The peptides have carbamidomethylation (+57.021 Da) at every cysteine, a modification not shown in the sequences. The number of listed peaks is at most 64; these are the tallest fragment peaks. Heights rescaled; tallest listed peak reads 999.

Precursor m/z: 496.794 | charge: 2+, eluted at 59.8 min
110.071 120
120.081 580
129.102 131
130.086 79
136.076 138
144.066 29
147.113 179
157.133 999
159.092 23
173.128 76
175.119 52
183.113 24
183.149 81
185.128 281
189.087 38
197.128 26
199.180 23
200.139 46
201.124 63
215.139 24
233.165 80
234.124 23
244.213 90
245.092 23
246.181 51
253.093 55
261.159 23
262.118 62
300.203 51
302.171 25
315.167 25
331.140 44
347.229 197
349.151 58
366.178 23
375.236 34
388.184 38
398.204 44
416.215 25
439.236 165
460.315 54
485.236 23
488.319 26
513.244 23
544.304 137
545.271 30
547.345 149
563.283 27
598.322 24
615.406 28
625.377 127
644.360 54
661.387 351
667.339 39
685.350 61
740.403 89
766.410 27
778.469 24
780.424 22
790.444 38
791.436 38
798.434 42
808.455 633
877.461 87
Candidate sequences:
  ALFNSITVK | 99%
PTMs: none; Chemical formula: C46H77N11O13; Monoisotopic mass: 991.5702 Da; Protein match: Rho GTPase activating protein, putative (EHI_187110, C4LVS8); Position in protein: 195-203; Taxon: Entamoeba histolytica
Identified fragments: 147.113 = y1, 246.181 = y2, 347.229 = y3, 460.315 = y4, 547.345 = y5, 661.387 = y6, 808.455 = y7, 185.128 = b2, 129.102 = y1-H2O, 130.086 = y1-NH3, 644.360 = y6-NH3, 790.444 = y7-H2O, 791.436 = y7-NH3, 157.133 = a2, 173.128 = internal SI-CO, 183.113 = internal SI-H2O, 197.128 = internal IT-H2O, 201.124 = internal SI, 215.139 = internal IT, 233.165 = internal LF-CO, 234.124 = internal FN-CO, 261.159 = internal LF, 262.118 = internal FN, 302.171 = internal SIT, 315.167 = internal NSI, 331.140 = internal FNS-H2O, 349.151 = internal FNS, 416.215 = internal NSIT, 120.081 = imm. F
Probably mixed in: KSDGPLSIVPIHDHLISR, charge 4, m/z 496.78; its peaks: 175.119 = y1, 375.236 = y3, 388.184 = b4, 485.236 = b5, 488.319 = y4, 598.322 = b6, 625.377 = y5, 685.350 = b7, 740.403 = y6, 798.434 = b8, 877.461 = y7

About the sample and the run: The sample is from Entamoeba histolytica HM-1:IMSS. Sample details: strain: HM-1:IMSS; material: trophozoites; genotype: HA-EhRacM overexpression; treatment: DSP crosslinking; medium: BIS medium; extract: anti-HA co-immunoprecipitation eluate. The sample was digested using trypsin. Note that the instrument was Orbitrap Fusion Lumos.